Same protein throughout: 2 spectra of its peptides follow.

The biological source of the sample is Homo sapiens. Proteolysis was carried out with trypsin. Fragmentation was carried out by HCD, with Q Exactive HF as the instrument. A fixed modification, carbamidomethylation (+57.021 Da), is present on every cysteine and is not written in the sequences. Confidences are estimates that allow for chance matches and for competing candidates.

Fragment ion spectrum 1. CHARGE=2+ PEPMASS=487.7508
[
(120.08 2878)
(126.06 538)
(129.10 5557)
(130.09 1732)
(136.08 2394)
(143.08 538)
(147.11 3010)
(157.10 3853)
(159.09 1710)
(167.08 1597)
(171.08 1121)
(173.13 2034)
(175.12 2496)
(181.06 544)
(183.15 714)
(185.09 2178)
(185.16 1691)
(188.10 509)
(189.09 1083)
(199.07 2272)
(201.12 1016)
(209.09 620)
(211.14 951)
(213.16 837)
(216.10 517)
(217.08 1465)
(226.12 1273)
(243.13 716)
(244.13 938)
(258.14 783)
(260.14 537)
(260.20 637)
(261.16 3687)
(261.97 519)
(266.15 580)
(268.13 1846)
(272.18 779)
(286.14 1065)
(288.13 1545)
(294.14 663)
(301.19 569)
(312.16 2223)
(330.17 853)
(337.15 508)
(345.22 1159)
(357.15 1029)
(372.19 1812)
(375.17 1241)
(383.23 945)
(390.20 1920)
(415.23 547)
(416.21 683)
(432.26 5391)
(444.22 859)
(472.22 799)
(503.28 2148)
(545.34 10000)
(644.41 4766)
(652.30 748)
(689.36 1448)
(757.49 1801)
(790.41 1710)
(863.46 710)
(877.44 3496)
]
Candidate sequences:
- PSTWIENK [0.99]
Peaks accounted for:
147.11	y1
261.16	y2
390.20	y3
503.28	y4
689.36	y5
790.41	y6
877.44	y7
185.09	b2
286.14	b3
472.22	b4
129.10	y1-H2O
130.09	y1-NH3
244.13	y2-NH3
372.19	y3-H2O
167.08	b2-H2O
268.13	b3-H2O
157.10	a2
258.14	a3
444.22	a4
357.15	internal-STW-H2O
375.17	internal-STW
159.09	immonium W

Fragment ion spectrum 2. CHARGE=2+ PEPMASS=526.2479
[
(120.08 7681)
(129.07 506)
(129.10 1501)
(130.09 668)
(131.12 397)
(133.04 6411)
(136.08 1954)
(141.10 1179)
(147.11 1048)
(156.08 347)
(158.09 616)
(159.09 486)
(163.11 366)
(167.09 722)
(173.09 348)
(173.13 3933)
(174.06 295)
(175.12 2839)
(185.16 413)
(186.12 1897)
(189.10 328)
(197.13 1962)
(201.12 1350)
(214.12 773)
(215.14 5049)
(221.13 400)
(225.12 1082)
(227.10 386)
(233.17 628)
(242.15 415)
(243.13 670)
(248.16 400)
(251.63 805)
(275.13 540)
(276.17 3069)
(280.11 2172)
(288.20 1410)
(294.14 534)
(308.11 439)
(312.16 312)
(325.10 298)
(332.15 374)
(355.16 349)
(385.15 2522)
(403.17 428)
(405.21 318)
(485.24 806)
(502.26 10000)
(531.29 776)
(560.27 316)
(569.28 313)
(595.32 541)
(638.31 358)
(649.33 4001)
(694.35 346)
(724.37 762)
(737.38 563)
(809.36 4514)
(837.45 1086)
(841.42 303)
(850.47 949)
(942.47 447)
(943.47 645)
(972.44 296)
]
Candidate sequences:
- ELCFPETR [0.99]
Peaks accounted for:
175.12	y1
276.17	y2
405.21	y3
502.26	y4
251.63	y4^2
649.33	y5
809.36	y6
243.13	b2
403.17	b3
158.09	y1-NH3
485.24	y4-NH3
225.12	b2-H2O
385.15	b3-H2O
215.14	a2
227.10	internal-PE
280.11	internal-CF-CO
308.11	internal-CF
120.08	immonium F
133.04	immonium C(cam)

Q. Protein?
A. Proto-oncogene tyrosine-protein kinase receptor Ret (RET, P07949).

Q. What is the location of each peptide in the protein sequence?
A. ELCFPETR (164-171), PSTWIENK (1053-1060).

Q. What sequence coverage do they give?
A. Coverage by residue: 16 of 1114 (1%).